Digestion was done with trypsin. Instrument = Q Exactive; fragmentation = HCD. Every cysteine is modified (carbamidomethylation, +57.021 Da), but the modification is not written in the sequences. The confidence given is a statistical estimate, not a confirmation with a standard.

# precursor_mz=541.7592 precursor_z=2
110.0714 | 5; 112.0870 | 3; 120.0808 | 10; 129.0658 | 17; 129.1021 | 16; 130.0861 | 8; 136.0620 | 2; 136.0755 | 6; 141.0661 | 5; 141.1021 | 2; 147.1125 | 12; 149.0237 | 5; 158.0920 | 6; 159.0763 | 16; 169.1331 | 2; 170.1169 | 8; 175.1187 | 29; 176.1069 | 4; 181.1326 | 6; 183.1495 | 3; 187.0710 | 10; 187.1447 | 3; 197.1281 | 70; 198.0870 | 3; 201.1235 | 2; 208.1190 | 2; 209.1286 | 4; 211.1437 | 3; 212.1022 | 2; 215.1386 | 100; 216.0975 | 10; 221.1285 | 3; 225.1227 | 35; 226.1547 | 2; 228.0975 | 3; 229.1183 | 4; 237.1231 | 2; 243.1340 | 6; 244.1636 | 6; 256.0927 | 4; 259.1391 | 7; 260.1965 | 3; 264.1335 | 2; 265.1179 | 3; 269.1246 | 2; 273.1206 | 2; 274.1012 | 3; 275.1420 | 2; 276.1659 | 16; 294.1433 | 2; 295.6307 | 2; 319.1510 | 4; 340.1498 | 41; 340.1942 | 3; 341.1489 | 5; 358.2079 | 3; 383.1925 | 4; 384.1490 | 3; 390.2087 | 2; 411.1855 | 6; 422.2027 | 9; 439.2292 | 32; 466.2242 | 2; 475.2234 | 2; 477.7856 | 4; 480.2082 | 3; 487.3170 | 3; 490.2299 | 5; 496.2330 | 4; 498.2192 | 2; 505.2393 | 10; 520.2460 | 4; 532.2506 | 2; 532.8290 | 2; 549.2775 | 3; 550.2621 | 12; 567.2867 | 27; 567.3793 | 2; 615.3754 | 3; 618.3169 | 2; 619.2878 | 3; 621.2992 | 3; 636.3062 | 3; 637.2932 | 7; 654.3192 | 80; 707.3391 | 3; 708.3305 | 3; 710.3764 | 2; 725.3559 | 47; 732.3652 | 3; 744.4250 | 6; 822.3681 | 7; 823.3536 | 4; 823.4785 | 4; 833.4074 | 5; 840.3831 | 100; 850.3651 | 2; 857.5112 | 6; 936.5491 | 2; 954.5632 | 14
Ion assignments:
imm R-NH3: 112.09
imm Y: 136.08
int(AS-H2O): 141.07
y1-NH3+: 158.09
int(AS): 159.08
y1+: 175.12
int(DA): 187.07
int(SQ-H2O): 198.09
int(ID-CO): 201.12
a2+: 215.14
int(SQ): 216.10
b2-H2O+: 225.12
int(ID): 229.12
int(YT-CO): 237.12
b2+: 243.13
int(DAS-H2O): 256.09
y2-NH3+: 259.14
int(YT): 265.12
int(DAS): 274.10
y4-H2O++: 275.14
y2+: 276.17
y5-NH3++: 319.15
b3-H2O+: 340.15
b4-H2O+: 411.19
y3-NH3+: 422.20
y3+: 439.23
int(SQYT): 480.21
b5-H2O+: 498.22
y4-H2O+: 549.28
y4-NH3+: 550.26
y4+: 567.29
y5-H2O+: 636.31
y5-NH3+: 637.29
y5+: 654.32
y6-H2O+: 707.34
y6-NH3+: 708.33
y6+: 725.36
y7-H2O+: 822.37
y7-NH3+: 823.35
y7+: 840.38
Ranked matches:
* EIDASQYTR (confidence 0.99)
Elemental formula: C45H71N13O18
Calculated mass: 1081.5040 Da
Bond coverage: 7 of 8
Observed mass: 1081.504 Da
Stretches of unproven order: E1-I2